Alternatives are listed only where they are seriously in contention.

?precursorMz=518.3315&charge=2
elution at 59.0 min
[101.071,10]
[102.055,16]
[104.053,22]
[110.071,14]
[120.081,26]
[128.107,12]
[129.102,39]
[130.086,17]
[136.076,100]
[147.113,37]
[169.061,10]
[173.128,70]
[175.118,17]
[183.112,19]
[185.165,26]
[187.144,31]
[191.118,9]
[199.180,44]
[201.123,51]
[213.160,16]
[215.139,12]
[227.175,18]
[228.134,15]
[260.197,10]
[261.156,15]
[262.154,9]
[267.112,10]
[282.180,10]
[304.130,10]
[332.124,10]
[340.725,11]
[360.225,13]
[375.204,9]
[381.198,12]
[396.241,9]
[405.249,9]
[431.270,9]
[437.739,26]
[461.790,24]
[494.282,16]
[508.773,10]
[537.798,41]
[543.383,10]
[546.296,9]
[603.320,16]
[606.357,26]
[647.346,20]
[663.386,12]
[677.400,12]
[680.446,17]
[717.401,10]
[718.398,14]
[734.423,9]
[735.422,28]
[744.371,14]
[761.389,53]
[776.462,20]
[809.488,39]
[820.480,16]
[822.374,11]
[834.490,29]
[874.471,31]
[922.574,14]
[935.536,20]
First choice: ILEHLAVLK, 0.75 / IIEHLAVLK, 0.20
Precursor neutral mass: 1034.648 Da
Identified fragments, taking the likeliest candidate: 102.055 (E immonium); 110.071 (H immonium); 129.102 (y1-H2O); 130.086 (y1-NH3); 147.113 (y1); 199.180 (a2); 227.175 (b2); 260.197 (y2); 340.725 (y6++); 396.241 (y7-H2O++); 405.249 (y7++); 461.790 (y8++); 543.383 (y5); 606.357 (b5); 677.400 (b6); 680.446 (y6); 776.462 (b7); 809.488 (y7); 922.574 (y8)
Likely also present: EGYMSLLNTDQKR, charge 3, m/z 518.92; its peaks: 175.118 (y1); 431.270 (y3); 546.296 (y4); 647.346 (y5); 761.389 (y6); 874.471 (y7)

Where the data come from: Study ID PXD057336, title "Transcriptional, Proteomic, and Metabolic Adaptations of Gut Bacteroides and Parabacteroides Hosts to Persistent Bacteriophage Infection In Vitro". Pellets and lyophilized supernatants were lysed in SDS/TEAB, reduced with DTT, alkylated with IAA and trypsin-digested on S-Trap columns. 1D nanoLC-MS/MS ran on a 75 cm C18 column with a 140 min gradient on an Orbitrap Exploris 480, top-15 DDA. enzyme=trypsin. Measured on Orbitrap Exploris 480 (HCD).